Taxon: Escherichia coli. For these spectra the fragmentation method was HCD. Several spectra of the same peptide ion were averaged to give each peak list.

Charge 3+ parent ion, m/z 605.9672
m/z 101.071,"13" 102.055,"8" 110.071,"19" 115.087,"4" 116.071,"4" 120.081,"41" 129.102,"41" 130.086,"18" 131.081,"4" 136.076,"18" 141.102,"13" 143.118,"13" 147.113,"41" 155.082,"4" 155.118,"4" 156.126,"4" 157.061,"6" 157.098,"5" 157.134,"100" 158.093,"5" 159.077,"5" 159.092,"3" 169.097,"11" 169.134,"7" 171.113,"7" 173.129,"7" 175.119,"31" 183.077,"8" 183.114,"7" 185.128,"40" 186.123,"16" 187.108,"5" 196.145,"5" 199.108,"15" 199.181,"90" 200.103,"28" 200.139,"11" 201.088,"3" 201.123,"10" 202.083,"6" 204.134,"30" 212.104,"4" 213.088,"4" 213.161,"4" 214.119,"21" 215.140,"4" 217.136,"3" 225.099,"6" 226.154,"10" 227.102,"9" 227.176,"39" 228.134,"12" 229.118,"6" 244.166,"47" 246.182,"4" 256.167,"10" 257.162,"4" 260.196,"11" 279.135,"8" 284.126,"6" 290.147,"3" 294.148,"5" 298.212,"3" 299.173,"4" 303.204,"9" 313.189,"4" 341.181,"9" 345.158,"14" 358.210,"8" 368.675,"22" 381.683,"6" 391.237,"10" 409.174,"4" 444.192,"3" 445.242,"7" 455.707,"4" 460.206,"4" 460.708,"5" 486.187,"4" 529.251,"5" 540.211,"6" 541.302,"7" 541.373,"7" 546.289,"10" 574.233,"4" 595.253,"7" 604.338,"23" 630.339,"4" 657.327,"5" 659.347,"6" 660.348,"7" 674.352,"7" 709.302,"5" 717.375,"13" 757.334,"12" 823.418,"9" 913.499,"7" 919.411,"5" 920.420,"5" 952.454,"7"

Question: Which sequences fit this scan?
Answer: IIAPEGNDNAFQTSNPK (confidence 99%)

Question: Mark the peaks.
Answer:
Q immonium: 101.071
E immonium: 102.055
F immonium: 120.081
y1-H2O: 129.102
y1-NH3: 130.086
y1: 147.113
a2: 199.181
y4-H2O++: 214.119
y2-H2O: 226.154
b2: 227.176
y2: 244.166
int PEG: 284.126
b3: 298.212
y3-NH3: 341.181
y3: 358.210
y4: 445.242
y5: 546.289
y6-NH3: 657.327
y6: 674.352

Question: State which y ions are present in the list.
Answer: y1, y2, y3, y4, y5 and y6.

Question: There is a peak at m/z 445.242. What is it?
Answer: The identity of the m/z 445.242 peak is y4: the last 4 residues (SNPK), charge 1+.